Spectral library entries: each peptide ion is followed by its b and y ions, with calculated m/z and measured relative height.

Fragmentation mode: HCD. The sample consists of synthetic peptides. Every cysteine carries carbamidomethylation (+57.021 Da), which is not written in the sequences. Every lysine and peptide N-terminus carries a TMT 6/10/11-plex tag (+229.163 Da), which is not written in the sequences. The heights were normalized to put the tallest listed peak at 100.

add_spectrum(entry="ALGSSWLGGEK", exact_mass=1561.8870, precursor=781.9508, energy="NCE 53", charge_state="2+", peaks={301.207: (100, "b1"), 376.276: (19, "y1"), 414.291: (28, "b2"), 471.313: (32, "b3"), 505.318: (2, "y2"), 558.345: (24, "b4"), 562.340: (5, "y3"), 619.361: (13, "y4"), 645.377: (22, "b5"), 732.445: (4, "y5"), 831.456: (4, "b6")})

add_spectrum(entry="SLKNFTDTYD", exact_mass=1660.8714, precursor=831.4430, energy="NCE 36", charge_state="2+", peaks={297.108: (4, "y2"), 317.202: (7, "b1"), 430.286: (4, "b2"), 524.831: (10, "b5++"), 575.355: (10, "b6++"), 632.869: (100, "b7++"), 683.393: (23, "b8++"), 764.924: (7, "b9++"), 787.544: (2, "b3"), 901.587: (2, "b4"), 1048.656: (1, "b5"), 1232.600: (1, "y8"), 1264.730: (3, "b7"), 1345.684: (1, "y9")})

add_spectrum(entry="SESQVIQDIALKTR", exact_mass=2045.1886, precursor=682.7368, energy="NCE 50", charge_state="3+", peaks={175.119: (27, "y1"), 276.167: (8, "y2"), 317.202: (22, "b1"), 409.276: (2, "y5++"), 446.245: (49, "b2"), 465.819: (7, "y6++"), 533.277: (51, "b3"), 661.335: (100, "b4"), 746.509: (4, "y4"), 760.404: (35, "b5"), 817.546: (9, "y5"), 873.488: (8, "b6"), 930.630: (15, "y6"), 1001.547: (2, "b7"), 1045.657: (5, "y7"), 1116.573: (7, "b8"), 1173.715: (6, "y8"), 1229.657: (1, "b9"), 1286.799: (4, "y9")})

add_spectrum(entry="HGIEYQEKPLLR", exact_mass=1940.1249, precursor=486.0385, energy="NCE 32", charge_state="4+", peaks={175.119: (20, "y1"), 184.118: (10, "b1++"), 212.629: (18, "b2++"), 249.674: (7, "y4++"), 269.171: (11, "b3++"), 288.203: (3, "y2"), 333.692: (44, "b4++"), 367.229: (18, "b1"), 401.287: (3, "y3"), 424.251: (65, "b2"), 428.303: (30, "y5++"), 479.253: (6, "b6++"), 481.938: (3, "b8+++"), 492.824: (66, "y6++"), 498.340: (40, "y4"), 525.642: (8, "y11+++"), 537.335: (33, "b3"), 556.853: (73, "y7++"), 638.385: (100, "y8++"), 666.377: (46, "b4"), 702.906: (68, "y9++"), 722.403: (6, "b8++"), 759.448: (4, "y10++"), 829.441: (10, "b5")})

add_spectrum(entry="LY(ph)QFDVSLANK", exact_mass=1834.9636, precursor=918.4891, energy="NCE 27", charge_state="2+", peaks={343.254: (53, "b1"), 376.276: (71, "y1"), 490.319: (62, "y2"), 561.356: (57, "y3"), 586.284: (25, "b2"), 674.440: (26, "y4"), 714.343: (24, "b3"), 761.472: (57, "y5"), 860.540: (100, "y6"), 861.411: (13, "b4"), 975.567: (19, "y7"), 976.438: (96, "b5"), 1075.506: (31, "b6"), 1122.636: (16, "y8"), 1162.538: (5, "b7"), 1250.694: (5, "y9"), 1275.622: (4, "b8"), 1346.660: (15, "b9"), 1460.702: (10, "b10"), 1493.724: (12, "y10")})

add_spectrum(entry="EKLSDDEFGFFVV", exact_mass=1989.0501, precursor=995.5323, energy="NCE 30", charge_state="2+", peaks={217.155: (3, "y2"), 359.213: (2, "b1"), 364.223: (1, "y3"), 573.824: (22, "b6++"), 638.345: (12, "b7++"), 711.879: (14, "b8++"), 716.471: (1, "b2"), 740.390: (59, "b9++"), 813.924: (100, "b10++"), 829.555: (1, "b3"), 887.459: (74, "b11++"), 936.993: (27, "b12++"), 1031.614: (2, "b5"), 1146.641: (3, "b6"), 1275.683: (3, "b7"), 1422.752: (2, "b8"), 1479.773: (3, "b9"), 1626.842: (3, "b10")})

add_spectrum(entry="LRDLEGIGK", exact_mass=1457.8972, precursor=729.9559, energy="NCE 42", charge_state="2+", peaks={343.254: (27, "b1"), 376.276: (100, "y1"), 433.297: (46, "y2"), 499.355: (25, "b2"), 546.381: (13, "y3"), 603.403: (38, "y4"), 614.382: (28, "b3"), 732.445: (12, "y5"), 845.529: (15, "y6"), 856.509: (27, "b5"), 913.530: (10, "b6"), 960.556: (10, "y7"), 1083.636: (15, "b8")})

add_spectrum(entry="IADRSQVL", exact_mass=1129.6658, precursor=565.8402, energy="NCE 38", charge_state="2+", peaks={132.102: (40, "y1"), 231.170: (50, "y2"), 343.213: (62, "b4++"), 343.254: (48, "b1"), 386.729: (30, "b5++"), 414.291: (22, "b2"), 450.759: (83, "b6++"), 500.293: (45, "b7++"), 529.318: (100, "b3"), 602.362: (75, "y5"), 717.389: (15, "y6"), 772.451: (12, "b5"), 788.426: (80, "y7"), 900.510: (15, "b6")})

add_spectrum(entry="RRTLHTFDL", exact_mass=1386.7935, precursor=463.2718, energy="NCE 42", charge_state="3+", peaks={132.102: (90, "y1"), 193.639: (5, "b1++"), 247.129: (36, "y2"), 271.690: (18, "b2++"), 322.214: (9, "b3++"), 378.756: (58, "b4++"), 386.271: (21, "b1"), 447.285: (100, "b5++"), 497.809: (16, "b6++"), 542.372: (4, "b2"), 571.343: (16, "b7++"), 628.857: (18, "b8++"), 643.420: (4, "b3"), 756.504: (12, "b4")})

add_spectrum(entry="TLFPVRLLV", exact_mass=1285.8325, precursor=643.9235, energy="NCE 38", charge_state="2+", peaks={231.170: (15, "y2"), 331.218: (48, "b1"), 444.302: (43, "b2"), 472.300: (71, "b6++"), 500.355: (5, "y4"), 528.842: (17, "b7++"), 585.384: (29, "b8++"), 591.370: (100, "b3"), 599.424: (2, "y5"), 688.423: (2, "b4"), 696.477: (31, "y6"), 787.492: (11, "b5"), 843.545: (20, "y7"), 956.629: (20, "y8")})

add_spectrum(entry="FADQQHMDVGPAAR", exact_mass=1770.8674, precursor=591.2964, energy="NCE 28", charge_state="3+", peaks={175.119: (15, "y1"), 246.156: (2, "y2"), 377.239: (4, "b1"), 414.246: (14, "y4"), 448.276: (8, "b2"), 471.267: (52, "y5"), 477.235: (56, "y9++"), 478.743: (100, "b6++"), 544.263: (33, "b7++"), 563.303: (68, "b3"), 570.336: (61, "y6"), 601.777: (83, "b8++"), 605.293: (15, "y11++"), 651.311: (25, "b9++"), 679.822: (17, "b10++"), 685.363: (81, "y7"), 691.361: (25, "b4"), 698.325: (3, "y13++"), 728.348: (2, "b11++"), 763.867: (8, "b12++"), 799.385: (5, "b13++"), 816.403: (72, "y8"), 819.420: (67, "b5"), 953.462: (16, "y9"), 956.479: (3, "b6")})

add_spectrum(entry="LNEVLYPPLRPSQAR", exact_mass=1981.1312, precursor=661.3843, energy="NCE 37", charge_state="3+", peaks={175.119: (58, "y1"), 246.156: (4, "y2"), 343.254: (31, "b1"), 357.704: (2, "y6++"), 374.215: (2, "y3"), 414.246: (2, "y7++"), 457.297: (12, "b2"), 461.247: (1, "y4"), 462.772: (2, "y8++"), 511.299: (39, "y9++"), 558.299: (36, "y5"), 586.340: (69, "b3"), 592.830: (13, "y10++"), 649.372: (14, "y11++"), 685.408: (85, "b4"), 698.907: (30, "y12++"), 712.927: (9, "b10++"), 714.401: (2, "y6"), 763.428: (12, "y13++"), 798.492: (100, "b5"), 820.449: (49, "y14++"), 868.998: (13, "b13++"), 904.517: (27, "b14++"), 924.537: (5, "y8"), 961.556: (57, "b6"), 1021.590: (15, "y9"), 1184.653: (3, "y10"), 1297.738: (2, "y11")})